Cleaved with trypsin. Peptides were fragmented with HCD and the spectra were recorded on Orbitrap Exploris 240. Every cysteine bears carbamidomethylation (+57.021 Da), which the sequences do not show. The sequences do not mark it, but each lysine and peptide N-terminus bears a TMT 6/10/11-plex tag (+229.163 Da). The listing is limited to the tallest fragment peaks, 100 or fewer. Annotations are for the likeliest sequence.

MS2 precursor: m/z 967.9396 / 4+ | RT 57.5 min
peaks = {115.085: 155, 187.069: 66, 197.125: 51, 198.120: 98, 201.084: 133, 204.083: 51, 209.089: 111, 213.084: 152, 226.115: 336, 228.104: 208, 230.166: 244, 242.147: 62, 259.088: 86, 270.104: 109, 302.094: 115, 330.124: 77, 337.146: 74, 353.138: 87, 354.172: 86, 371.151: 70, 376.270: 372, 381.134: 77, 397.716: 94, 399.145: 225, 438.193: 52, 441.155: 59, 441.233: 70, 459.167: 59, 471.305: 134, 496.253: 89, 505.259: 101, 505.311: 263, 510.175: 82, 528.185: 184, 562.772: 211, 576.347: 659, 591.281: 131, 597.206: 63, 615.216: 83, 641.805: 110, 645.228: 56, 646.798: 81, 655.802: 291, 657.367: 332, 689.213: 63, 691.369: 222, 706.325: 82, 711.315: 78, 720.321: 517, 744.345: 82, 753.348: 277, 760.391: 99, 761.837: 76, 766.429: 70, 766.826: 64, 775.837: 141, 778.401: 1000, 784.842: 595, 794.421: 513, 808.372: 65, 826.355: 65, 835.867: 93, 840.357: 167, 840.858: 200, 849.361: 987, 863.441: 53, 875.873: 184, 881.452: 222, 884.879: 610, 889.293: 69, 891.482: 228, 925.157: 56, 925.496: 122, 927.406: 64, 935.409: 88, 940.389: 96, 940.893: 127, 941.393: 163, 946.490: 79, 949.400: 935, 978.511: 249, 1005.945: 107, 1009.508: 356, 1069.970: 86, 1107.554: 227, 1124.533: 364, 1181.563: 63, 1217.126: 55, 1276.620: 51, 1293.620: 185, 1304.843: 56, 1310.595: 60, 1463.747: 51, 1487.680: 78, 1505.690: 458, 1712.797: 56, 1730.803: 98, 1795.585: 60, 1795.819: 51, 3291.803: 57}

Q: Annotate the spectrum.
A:
| m/z | ion |
|---|---|
| 187.069 | internal-GE |
| 198.120 | internal-QP-CO |
| 201.084 | internal-EA |
| 213.084 | internal-PD |
| 226.115 | internal-QP |
| 230.166 | intact tag |
| 242.147 | internal-IQ |
| 259.088 | internal-EE |
| 270.104 | internal-PDG |
| 302.094 | internal-N(+0.98)GE |
| 330.124 | internal-EEA |
| 354.172 | internal-QPQ |
| 376.270 | y1 |
| 397.716 | b5 2+ |
| 399.145 | internal-PDGE |
| 438.193 | internal-PQPD |
| 441.233 | b6 2+ |
| 459.167 | internal-EEEA |
| 471.305 | b2 |
| 496.253 | b7-H2O 2+ |
| 505.259 | b7 2+ |
| 505.311 | y2 |
| 528.185 | internal-PDGEE |
| 562.772 | b8 2+ |
| 576.347 | y3 |
| 591.281 | b9 2+ |
| 615.216 | internal-PDGEES |
| 646.798 | b10-H2O 2+ |
| 655.802 | b10 2+ |
| 657.367 | b4 |
| 691.369 | y4 |
| 711.315 | b11-H2O 2+ |
| 720.321 | b11 2+ |
| 744.345 | y12-H2O 2+ |
| 753.348 | y12 2+ |
| 760.391 | y5-H2O |
| 766.429 | a5 |
| 775.837 | b12-H2O 2+ |
| 778.401 | y5 |
| 784.842 | b12 2+ |
| 794.421 | b5 |
| 808.372 | y13-H2O 2+ |
| 840.357 | b13-H2O 2+ |
| 840.858 | b13-H2O 2+ isotope |
| 849.361 | b13 2+ |
| 863.441 | b6-H2O |
| 875.873 | b14-H2O 2+ |
| 881.452 | b6 |
| 884.879 | b14 2+ |
| 891.482 | y6 |
| 940.389 | b15-H2O 2+ |
| 940.893 | b15-NH3 2+ |
| 941.393 | b15-NH3 2+ isotope |
| 949.400 | b15 2+ |
| 978.511 | y7 |
| 1005.945 | b16 2+ |
| 1009.508 | b7 |
| 1069.970 | b17 2+ |
| 1107.554 | y8 |
| 1124.533 | b8 |
| 1181.563 | b9 |
| 1293.620 | y10 |
| 1310.595 | b10 |
| 1487.680 | y12-H2O |
| 1505.690 | y12 |
| 1712.797 | y14-H2O |
| 1730.803 | y14 |

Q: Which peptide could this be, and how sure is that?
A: LQGEHSQN(+0.98)GEEEEAEIQPQPDGEESISDAEK
Certainty: 99%
Other contenders: -